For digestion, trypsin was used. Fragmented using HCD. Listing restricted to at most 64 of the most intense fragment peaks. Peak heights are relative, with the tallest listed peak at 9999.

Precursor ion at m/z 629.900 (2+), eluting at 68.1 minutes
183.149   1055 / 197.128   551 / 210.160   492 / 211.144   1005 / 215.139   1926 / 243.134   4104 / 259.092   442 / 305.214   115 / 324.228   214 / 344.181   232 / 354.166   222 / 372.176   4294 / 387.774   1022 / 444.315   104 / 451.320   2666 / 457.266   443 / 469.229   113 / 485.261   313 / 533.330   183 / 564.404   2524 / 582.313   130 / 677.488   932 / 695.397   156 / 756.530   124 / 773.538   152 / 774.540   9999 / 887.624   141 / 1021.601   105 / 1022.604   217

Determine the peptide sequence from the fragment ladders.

The uncharged mass of the precursor at m/z 629.900 (2+) is 1257.785 Da.

Beginning at water plus a proton (19.018), read the y ions from the C-terminus:
y1 451.320: +432.302 = K(+304.21)
y2 564.404: +113.084 = L/I
y3 677.488: +113.084 = L/I
y4 774.540: +97.052 = P
y5 887.624: +113.084 = L/I
From the last y ion to the intact peptide (MH+): 371.17 = a gap of unknown composition

From the N-terminus, the b series, with one proton (1.007) as its origin:
b2 243.134: +242.127 = a gap, perhaps E + L/I
b3 372.176: +129.042 = E
b4 485.261: +113.085 = L/I
b5 582.313: +97.052 = P
b6 695.397: +113.084 = L/I
From the last b ion to the whole peptide (MH+, less water): 545.39 = a gap, perhaps K(+304.21) + L/I

What the steps support is <gap 242.127>ELPLLK(tmtpro); they leave the rest open. I and L are not distinguished.

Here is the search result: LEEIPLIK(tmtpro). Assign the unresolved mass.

The gap of 242.127 is LE, calculated 242.127.
Whole peptide: calculated 1257.787 Da, measured 1257.785.

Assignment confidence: 99%
Labelled peaks: y_1 451.320, y_2 564.404, y_3 677.488, y_4 774.540, y_4^2+ 387.774, y_5 887.624, y_5^2+ 444.315, b_2 243.134, b_3 372.176, b_4 485.261, b_5 582.313, b_6 695.397, y_4-18 756.530, b_3-18 354.166, a_2 215.139, a_3 344.181, a_4 457.266, int IP-28 183.149, int IP 211.144, int EE 259.092, int IPL 324.228, int EEIP 469.229, tag ion 305.214